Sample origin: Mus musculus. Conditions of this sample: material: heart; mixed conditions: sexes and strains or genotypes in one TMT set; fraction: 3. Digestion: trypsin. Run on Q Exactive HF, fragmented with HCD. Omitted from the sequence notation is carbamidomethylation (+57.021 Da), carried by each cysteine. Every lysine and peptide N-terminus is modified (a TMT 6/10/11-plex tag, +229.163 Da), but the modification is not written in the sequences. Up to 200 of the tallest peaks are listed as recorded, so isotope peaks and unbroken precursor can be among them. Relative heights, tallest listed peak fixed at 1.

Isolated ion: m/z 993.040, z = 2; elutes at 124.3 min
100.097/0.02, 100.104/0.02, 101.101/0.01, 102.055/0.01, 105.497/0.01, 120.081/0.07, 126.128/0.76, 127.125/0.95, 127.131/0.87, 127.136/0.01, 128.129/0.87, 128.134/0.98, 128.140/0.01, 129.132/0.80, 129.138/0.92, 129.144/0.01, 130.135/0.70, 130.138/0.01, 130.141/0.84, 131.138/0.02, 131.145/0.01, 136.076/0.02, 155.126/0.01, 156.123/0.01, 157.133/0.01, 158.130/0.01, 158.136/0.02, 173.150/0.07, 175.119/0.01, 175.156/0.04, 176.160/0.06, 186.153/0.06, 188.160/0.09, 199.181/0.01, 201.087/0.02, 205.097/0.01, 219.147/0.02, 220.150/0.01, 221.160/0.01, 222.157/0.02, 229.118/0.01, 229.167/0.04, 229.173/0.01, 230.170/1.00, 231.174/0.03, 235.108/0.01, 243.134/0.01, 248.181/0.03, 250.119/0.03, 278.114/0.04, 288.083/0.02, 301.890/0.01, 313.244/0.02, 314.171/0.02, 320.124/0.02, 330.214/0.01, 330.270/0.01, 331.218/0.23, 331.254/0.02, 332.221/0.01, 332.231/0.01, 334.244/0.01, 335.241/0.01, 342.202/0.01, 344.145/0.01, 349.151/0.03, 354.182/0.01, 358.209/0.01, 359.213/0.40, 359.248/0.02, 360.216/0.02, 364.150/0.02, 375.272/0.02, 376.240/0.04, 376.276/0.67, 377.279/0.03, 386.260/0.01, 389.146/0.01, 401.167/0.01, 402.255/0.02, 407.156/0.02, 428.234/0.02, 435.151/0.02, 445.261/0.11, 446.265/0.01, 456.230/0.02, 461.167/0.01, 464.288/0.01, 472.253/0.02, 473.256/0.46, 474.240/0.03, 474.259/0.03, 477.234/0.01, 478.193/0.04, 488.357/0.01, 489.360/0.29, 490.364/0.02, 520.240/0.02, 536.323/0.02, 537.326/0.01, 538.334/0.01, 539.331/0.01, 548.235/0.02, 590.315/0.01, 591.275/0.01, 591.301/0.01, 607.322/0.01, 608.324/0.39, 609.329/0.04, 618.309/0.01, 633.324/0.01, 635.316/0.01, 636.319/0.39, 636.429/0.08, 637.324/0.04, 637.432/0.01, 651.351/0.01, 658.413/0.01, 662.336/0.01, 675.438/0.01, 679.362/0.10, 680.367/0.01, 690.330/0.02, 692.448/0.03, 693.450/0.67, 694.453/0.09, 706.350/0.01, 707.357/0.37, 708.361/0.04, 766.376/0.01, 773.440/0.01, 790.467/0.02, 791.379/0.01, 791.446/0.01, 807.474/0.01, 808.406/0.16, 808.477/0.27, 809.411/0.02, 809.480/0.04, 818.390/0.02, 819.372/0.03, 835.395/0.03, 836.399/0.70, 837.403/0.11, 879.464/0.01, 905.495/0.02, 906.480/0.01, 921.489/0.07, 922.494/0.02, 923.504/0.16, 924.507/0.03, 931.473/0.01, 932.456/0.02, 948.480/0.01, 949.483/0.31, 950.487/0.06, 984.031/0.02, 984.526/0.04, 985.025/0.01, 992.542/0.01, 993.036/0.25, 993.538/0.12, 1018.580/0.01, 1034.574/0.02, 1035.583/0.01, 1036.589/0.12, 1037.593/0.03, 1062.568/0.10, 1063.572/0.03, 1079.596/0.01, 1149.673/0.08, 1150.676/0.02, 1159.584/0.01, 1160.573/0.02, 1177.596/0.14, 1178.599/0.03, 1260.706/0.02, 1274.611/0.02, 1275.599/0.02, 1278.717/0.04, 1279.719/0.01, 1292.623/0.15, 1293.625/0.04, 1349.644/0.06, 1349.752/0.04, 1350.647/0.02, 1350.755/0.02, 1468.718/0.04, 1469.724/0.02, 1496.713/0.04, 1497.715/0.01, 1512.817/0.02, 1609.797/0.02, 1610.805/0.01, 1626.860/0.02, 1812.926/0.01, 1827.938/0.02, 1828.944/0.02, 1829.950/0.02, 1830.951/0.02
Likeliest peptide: ENYAELLDDGFLK (confidence 99%)
Chemical formula: C85[13C]8H143N17[15N]2O28; Calculated monoisotopic mass: 1984.0559 Da; Bonds covered: 12 of 12; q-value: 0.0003; Protein: Collagen alpha-1(VI) chain (Col6a1, Q04857); Location: 788-800
Fragment matches: 376.276 [y1]; 489.360 [y2]; 636.429 [y3]; 693.450 [y4]; 808.477 [y5]; 923.504 [y6]; 1036.589 [y7]; 1149.673 [y8]; 1278.717 [y9]; 1349.752 [y10]; 1512.817 [y11]; 1626.860 [y12]; 359.213 [b1]; 473.256 [b2]; 636.319 [b3]; 707.357 [b4]; 836.399 [b5]; 949.483 [b6]; 1062.568 [b7]; 1177.596 [b8]; 1292.623 [b9]; 1349.644 [b10]; 1496.713 [b11]; 1609.797 [b12]; 359.248 [y1-NH3]; 675.438 [y4-H2O]; 790.467 [y5-H2O]; 791.446 [y5-NH3]; 905.495 [y6-H2O]; 906.480 [y6-NH3]; 1018.580 [y7-H2O]; 1260.706 [y9-H2O]; 456.230 [b2-NH3]; 618.309 [b3-H2O]; 690.330 [b4-NH3]; 818.390 [b5-H2O]; 819.372 [b5-NH3]; 931.473 [b6-H2O]; 932.456 [b6-NH3]; 1159.584 [b8-H2O]; 1160.573 [b8-NH3]; 1274.611 [b9-H2O]; 331.218 [a1]; 445.261 [a2]; 608.324 [a3]; 679.362 [a4]; 808.406 [a5]; 921.489 [a6]; 1034.574 [a7]; 1468.718 [a11]; 984.031 [parent-H2O 2+]; 984.526 [parent-NH3 2+]; 993.036 [parent 2+]; 201.087 [internal AE]; 205.097 [internal GF]; 229.118 [internal LD]; 235.108 [internal YA]; 243.134 [internal EL]; 250.119 [internal NY-CO]; 278.114 [internal NY]; 288.083 [internal DDG]; 314.171 [internal AEL]; 320.124 [internal DGF]; 342.202 [internal LLD]; 344.145 [internal LDD]; 349.151 [internal NYA]; 364.150 [internal YAE]; 401.167 [internal LDDG]; 435.151 [internal DDGF]; 477.234 [internal YAEL]; 478.193 [internal NYAE]; 102.055 [immonium E]; 120.081 [immonium F]; 136.076 [immonium Y]; 230.170 [whole tag]; 126.128 [tag reporter]; 127.125 [tag reporter]; 127.131 [tag reporter]; 127.136 [tag reporter]; 128.129 [tag reporter]; 128.134 [tag reporter]; 128.140 [tag reporter]; 129.132 [tag reporter]; 129.138 [tag reporter]; 129.144 [tag reporter]; 130.135 [tag reporter]; 130.138 [tag reporter]; 130.141 [tag reporter]; 131.138 [tag reporter]; 131.145 [tag reporter]; 231.174 [whole tag isotope]; 332.221 [a1 isotope]; 360.216 [b1 isotope]; 377.279 [y1 isotope]; 446.265 [a2 isotope]; 474.259 [b2 isotope]; 490.364 [y2 isotope]; 609.329 [a3 isotope]; 637.324 [b3 isotope]; 637.432 [y3 isotope]; 680.367 [a4 isotope]; 694.453 [y4 isotope]; 708.361 [b4 isotope]; 809.411 [a5 isotope]; 809.480 [y5 isotope]; 837.403 [b5 isotope]; 922.494 [a6 isotope]; 924.507 [y6 isotope]; 950.487 [b6 isotope]; 985.025 [parent-NH3 2+ isotope]; 993.538 [parent 2+ isotope]; 1035.583 [a7 isotope]; 1037.593 [y7 isotope]; 1063.572 [b7 isotope]; 1150.676 [y8 isotope]; 1178.599 [b8 isotope]; 1279.719 [y9 isotope]; 1293.625 [b9 isotope]; 1350.647 [b10 isotope]; 1350.755 [y10 isotope]; 1469.724 [a11 isotope]; 1497.715 [b11 isotope]; 1610.805 [b12 isotope]